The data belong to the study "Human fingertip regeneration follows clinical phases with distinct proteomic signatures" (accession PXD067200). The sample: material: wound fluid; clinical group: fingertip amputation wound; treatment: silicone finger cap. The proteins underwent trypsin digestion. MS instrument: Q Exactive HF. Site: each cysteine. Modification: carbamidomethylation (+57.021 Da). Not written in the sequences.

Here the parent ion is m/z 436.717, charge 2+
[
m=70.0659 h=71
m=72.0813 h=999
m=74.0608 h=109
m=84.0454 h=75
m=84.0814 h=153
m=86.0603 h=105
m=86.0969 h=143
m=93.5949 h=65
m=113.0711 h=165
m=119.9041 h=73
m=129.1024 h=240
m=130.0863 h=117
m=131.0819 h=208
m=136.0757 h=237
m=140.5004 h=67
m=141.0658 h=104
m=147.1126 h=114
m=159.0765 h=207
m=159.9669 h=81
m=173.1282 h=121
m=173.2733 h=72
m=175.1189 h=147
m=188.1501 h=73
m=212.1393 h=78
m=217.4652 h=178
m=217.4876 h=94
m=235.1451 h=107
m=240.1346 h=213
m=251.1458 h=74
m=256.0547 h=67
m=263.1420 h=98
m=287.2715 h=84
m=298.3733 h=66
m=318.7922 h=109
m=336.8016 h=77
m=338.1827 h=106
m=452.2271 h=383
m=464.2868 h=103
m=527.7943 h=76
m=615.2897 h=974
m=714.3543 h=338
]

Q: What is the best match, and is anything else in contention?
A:
1. GTVYNYR (confidence 99%)

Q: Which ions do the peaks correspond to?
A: 72.0813 = imm V | 74.0608 = imm T | 131.0819 = a_2 | 136.0757 = imm Y | 141.0658 = b_2-18 | 159.0765 = b_2 | 175.1189 = y_1 | 240.1346 = b_3-18 | 338.1827 = y_2 | 452.2271 = y_3 | 615.2897 = y_4 | 714.3543 = y_5

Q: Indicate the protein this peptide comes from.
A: Complement C5 (C5, P01031), residues 843 to 849.